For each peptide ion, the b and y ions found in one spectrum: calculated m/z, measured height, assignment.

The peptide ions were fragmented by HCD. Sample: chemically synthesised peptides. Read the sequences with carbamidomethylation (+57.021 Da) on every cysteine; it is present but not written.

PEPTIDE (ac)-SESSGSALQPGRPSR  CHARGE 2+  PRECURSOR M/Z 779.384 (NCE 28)
130.050 4 b_1
175.119 17 y_1
259.092 5 b_2
346.124 11 b_3
359.204 46 y_3
399.222 7 y_7²⁺
455.764 8 y_8²⁺
490.178 5 b_5
491.283 7 y_9²⁺
534.799 7 y_10²⁺
563.310 11 y_11²⁺
577.210 11 b_6
606.826 9 y_12²⁺
648.247 14 b_7
650.342 100 y_13²⁺
669.379 29 y_6
714.863 6 y_14²⁺
797.438 7 y_7
910.522 5 y_8
981.559 4 y_9
1199.565 19 b_12
1383.650 9 b_14

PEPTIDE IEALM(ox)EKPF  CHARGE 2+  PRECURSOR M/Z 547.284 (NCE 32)
166.086 5 y_1
243.134 100 b_2
263.139 61 y_2
314.171 43 b_3
334.160 3 y_5²⁺
390.702 10 y_6²⁺
391.234 17 y_3
426.220 5 y_7²⁺
427.255 3 b_4
490.742 2 y_8²⁺
520.277 13 y_4
574.291 3 b_5
667.312 47 y_5
703.333 2 b_6
780.396 20 y_6
831.428 1 b_7
851.433 59 y_7
980.476 29 y_8

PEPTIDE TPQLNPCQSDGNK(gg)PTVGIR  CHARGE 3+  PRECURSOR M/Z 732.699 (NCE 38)
175.119 12 y_1
199.108 7 b_2
288.203 1 y_2
321.700 3 y_6²⁺
327.166 7 b_3
345.224 15 y_3
440.250 6 b_4
442.769 2 y_7²⁺
444.293 7 y_4
545.341 10 y_5
554.293 14 b_5
642.393 100 y_6
651.346 2 b_6
811.377 1 b_7
821.902 3 y_14²⁺
884.531 9 y_7
998.574 4 y_8
1055.596 14 y_9
1170.623 7 y_10
1257.655 11 y_11
1385.713 4 y_12

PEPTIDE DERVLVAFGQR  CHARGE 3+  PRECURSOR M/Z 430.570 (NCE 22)
175.119 3 y_1
180.603 1 y_3²⁺
245.077 1 b_2
250.627 1 b_4²⁺
254.137 40 y_4²⁺
289.656 26 y_5²⁺
303.178 5 y_2
307.169 16 b_5²⁺
339.190 7 y_6²⁺
356.703 18 b_6²⁺
360.199 89 y_3
392.222 19 b_7²⁺
401.178 2 b_3
465.756 3 b_8²⁺
500.246 18 b_4
507.267 100 y_4
523.317 4 y_9²⁺
578.305 95 y_5
613.330 83 b_5
677.373 15 y_6
712.399 59 b_6
783.436 41 b_7

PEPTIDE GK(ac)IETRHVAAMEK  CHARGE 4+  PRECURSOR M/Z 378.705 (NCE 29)
147.113 67 y_1
171.113 8 b_3²⁺
228.134 84 b_2
276.155 54 y_2
288.828 9 b_7³⁺
321.851 2 b_8³⁺
341.218 13 b_3
348.187 17 y_9³⁺
364.208 8 b_6²⁺
369.209 4 b_10³⁺
391.201 7 y_10³⁺
407.196 50 y_3
428.896 42 y_11³⁺
432.738 83 b_7²⁺
471.253 3 y_8²⁺
478.233 86 y_4
482.272 27 b_8²⁺
485.598 7 y_12³⁺
517.791 45 b_9²⁺
521.777 57 y_9²⁺
549.270 64 y_5
553.309 20 b_10²⁺
586.298 100 y_10²⁺
642.840 11 y_11²⁺
648.339 7 y_6
727.410 28 b_6
785.397 3 y_7
864.469 20 b_7

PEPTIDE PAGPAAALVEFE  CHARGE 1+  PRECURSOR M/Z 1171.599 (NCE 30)
169.097 8 b_2
226.119 17 b_3
323.171 9 b_4
394.208 51 b_5
465.246 71 b_6
536.283 100 b_7
649.367 92 b_8
748.435 44 b_9
877.478 21 b_10
946.488 4 y_9
1024.546 5 b_11

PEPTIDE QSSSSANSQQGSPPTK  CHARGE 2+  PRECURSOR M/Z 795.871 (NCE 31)
147.113 2 y_1
216.098 11 b_2
303.130 3 b_3
345.213 17 y_3
442.266 100 y_4
529.298 4 y_5
586.320 18 y_6
714.378 10 y_7
929.469 25 y_9
1043.512 24 y_10
1114.549 15 y_11
1201.581 10 y_12
1288.613 11 y_13
1375.645 8 y_14

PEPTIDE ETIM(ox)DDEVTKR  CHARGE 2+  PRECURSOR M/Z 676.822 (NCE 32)
175.119 30 y_1
231.098 27 b_2
303.214 11 y_2
344.182 5 b_3
374.203 4 y_6²⁺
404.262 34 y_3
431.717 3 y_7²⁺
503.330 23 y_4
505.235 45 y_8²⁺
561.777 38 y_9²⁺
612.300 14 y_10²⁺
632.373 41 y_5
747.400 51 y_6
862.427 100 y_7
1009.462 67 y_8
1122.546 11 y_9

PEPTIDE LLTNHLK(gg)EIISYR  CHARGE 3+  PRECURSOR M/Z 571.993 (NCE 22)
227.175 14 b_2
425.214 8 y_3
467.777 7 b_7²⁺
511.785 3 y_7²⁺
532.298 6 b_8²⁺
538.298 14 y_4
568.327 2 y_8²⁺
588.840 12 b_9²⁺
636.857 3 y_9²⁺
645.382 4 b_10²⁺
651.382 6 y_5
692.409 2 b_6
693.878 6 y_10²⁺
744.402 100 y_11²⁺
780.425 7 y_6
800.944 18 y_12²⁺
1063.589 2 b_8

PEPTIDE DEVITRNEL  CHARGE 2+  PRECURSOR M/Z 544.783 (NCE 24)
132.102 6 y_1
245.077 96 b_2
261.145 1 y_2
344.145 60 b_3
373.214 2 y_6²⁺
375.187 2 y_3
422.748 12 y_7²⁺
457.229 10 b_4
479.235 10 b_8²⁺
531.289 12 y_4
558.277 2 b_5
632.336 73 y_5
714.378 9 b_6
745.420 100 y_6
828.421 5 b_7
844.489 47 y_7
957.464 11 b_8

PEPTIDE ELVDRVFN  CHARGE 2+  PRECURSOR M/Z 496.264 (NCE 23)
243.134 33 b_2
342.202 7 b_3
375.201 23 y_6²⁺
431.743 3 y_7²⁺
457.229 4 b_4
535.299 29 y_4
650.326 100 y_5
749.394 61 y_6
862.478 1 y_7

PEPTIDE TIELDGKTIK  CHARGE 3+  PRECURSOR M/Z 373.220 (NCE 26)
147.113 42 y_1
215.139 100 b_2
260.197 7 y_2
273.684 51 y_5²⁺
331.198 16 y_6²⁺
344.182 7 b_3
361.245 21 y_3
387.740 28 y_7²⁺
452.261 70 y_8²⁺
489.340 2 y_4
508.803 30 y_9²⁺
546.361 33 y_5
661.388 70 y_6
757.409 5 b_7
774.472 28 y_7
903.515 9 y_8